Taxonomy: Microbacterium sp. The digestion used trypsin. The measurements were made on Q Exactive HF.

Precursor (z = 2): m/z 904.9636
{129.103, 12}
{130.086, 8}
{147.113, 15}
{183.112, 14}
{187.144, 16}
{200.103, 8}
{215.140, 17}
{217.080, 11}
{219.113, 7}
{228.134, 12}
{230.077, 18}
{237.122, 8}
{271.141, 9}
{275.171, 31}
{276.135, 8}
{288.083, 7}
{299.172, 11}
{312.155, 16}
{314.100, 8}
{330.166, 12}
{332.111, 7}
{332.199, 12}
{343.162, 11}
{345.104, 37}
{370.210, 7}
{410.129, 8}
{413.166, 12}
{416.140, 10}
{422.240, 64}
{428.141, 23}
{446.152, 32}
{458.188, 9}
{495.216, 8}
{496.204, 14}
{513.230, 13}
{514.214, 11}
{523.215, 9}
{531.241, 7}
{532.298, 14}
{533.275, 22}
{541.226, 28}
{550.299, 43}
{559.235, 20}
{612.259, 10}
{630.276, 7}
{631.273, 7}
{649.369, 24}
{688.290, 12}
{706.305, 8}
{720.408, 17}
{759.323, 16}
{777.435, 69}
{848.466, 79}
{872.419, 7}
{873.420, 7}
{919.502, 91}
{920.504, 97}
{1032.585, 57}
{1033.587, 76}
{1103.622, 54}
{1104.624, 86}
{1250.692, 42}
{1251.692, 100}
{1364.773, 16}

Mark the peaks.
920.50: y10 isotope | 919.50: y10 | 848.47: y9 | 422.24: y4 | 1032.59: y11 | 1103.62: y12 | 550.30: y5 | 1250.69: y13 | 345.10: b4 | 446.15: b5 | 275.17: y3 | 541.23: b6-H2O | 649.37: y6 | 428.14: b5-H2O | 533.28: y5-NH3 | 559.24: b6 | 230.08: b3 | 215.14: internal TL | 720.41: y7 | 187.14: internal TL-CO | 312.16: internal DTL-H2O | 147.11: y1 | 129.10: y1-H2O | 228.13: internal VQ | 332.20: internal LFA | 688.29: b7-H2O | 330.17: internal DTL | 217.08: internal DT | 299.17: internal AVQ | 271.14: internal AAGA | 706.31: b7 | 130.09: y1-NH3 | 276.14: internal QF | 200.10: internal AAG | 314.10: internal DDT-H2O | 873.42: b9-H2O isotope | 872.42: b9-H2O | 531.24: a6 | 288.08: internal GDD | 219.11: internal FA | 332.11: internal DDT

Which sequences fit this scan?
#1 GGDDTLFALAAGAVQFGAK | high

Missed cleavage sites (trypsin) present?
It has none.

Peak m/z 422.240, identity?
Ion: y4. m/z: 422.240. Corresponds to the last 4 residues (FGAK), charge 1+.

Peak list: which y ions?
y1, y3, y4, y5, y6, y7, y9, y10, y11, y12 and y13.